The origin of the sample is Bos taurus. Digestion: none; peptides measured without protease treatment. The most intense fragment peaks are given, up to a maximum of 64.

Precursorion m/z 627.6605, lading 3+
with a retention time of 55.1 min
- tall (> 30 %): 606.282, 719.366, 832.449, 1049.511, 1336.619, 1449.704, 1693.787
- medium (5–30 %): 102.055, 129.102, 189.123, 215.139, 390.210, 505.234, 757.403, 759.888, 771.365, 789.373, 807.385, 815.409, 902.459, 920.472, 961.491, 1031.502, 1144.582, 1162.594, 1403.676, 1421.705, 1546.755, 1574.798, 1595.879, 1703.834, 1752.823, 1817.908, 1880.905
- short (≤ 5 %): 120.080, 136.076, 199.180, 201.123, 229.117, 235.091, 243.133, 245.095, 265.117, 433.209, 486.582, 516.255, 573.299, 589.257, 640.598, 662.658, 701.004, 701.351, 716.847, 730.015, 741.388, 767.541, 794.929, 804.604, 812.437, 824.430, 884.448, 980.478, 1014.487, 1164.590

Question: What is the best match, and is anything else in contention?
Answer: EYGKIDTIEIITDRQS (99%)

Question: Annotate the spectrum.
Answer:
mz,ion
102.055,a1
136.076,imm Y
201.123,int ID-28
215.139,int TI
229.117,int ID
243.133,int IE
265.117,a2
390.210,y3
505.234,y4
516.255,b9-18^2+
573.299,b5-18
589.257,y5-17
606.282,y5
701.351,y6-18
719.366,y6
789.373,b7-18
794.929,y14^2+
807.385,b7
824.430,b14^2+
832.449,y7
902.459,b8-18
920.472,b8
961.491,y8
1031.502,b9-18
1049.511,b9
1144.582,b10-18
1162.594,b10

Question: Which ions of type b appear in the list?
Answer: b7, b8, b9, b10 and b14.

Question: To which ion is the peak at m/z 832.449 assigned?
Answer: m/z 832.449, ion y7, the last 7 residues (IITDRQS), charge 1+.

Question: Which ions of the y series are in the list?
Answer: y3, y4, y5, y6, y7, y8 and y14.

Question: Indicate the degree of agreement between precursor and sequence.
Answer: Expected m/z 627.6582; deviation +3.7 ppm.